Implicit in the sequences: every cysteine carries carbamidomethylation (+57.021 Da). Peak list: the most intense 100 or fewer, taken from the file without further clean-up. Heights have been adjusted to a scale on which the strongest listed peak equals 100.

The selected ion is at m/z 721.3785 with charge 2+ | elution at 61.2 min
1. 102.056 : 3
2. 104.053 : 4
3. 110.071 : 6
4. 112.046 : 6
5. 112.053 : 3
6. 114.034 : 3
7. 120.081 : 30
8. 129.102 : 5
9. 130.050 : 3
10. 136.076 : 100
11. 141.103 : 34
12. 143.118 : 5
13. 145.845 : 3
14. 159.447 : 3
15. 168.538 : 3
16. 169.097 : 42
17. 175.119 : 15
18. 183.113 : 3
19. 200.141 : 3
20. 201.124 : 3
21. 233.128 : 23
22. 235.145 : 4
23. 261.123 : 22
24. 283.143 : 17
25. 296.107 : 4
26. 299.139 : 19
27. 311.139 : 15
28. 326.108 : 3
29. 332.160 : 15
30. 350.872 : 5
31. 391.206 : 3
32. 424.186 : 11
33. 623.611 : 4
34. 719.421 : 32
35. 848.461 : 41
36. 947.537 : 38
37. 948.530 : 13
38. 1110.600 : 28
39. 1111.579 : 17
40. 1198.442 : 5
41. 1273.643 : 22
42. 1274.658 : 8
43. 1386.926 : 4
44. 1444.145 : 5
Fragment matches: y1 +R = 175.12; y6 = 719.42; y7 +E = 848.46; y8 +V = 947.54; y9 +Y = 1110.60; y10 +Y = 1273.64; b2 +AP = 169.10; b3 +Y = 332.16; a2 = 141.10; internal PY-CO = 233.13; internal PY = 261.12; internal PYY = 424.19; immonium E = 102.06; immonium F = 120.08; immonium Y = 136.08
Call: APYYVEGIFNLR
Conf.: confident, 99%
Mods: none
Chemical formula: C69H100N16O18
Theoretical neutral mass: 1440.7402 Da
Share of listed intensity explained: 72%
Bond coverage: 6 of 11
Neutral mass: 1440.742 Da
Peptide ends: one end was not made by the enzyme
Order not shown by the fragments: A1-P2, G7-L11

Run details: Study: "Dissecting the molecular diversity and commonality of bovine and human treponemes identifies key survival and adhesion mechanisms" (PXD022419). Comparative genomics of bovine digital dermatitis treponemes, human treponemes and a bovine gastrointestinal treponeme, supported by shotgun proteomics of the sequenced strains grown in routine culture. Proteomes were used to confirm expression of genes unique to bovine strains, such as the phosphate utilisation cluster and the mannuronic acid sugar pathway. Sample conditions: organism: Treponema pedis; material: cell pellet. Enzymatic digestion was performed using trypsin. Instrument used: Q Exactive.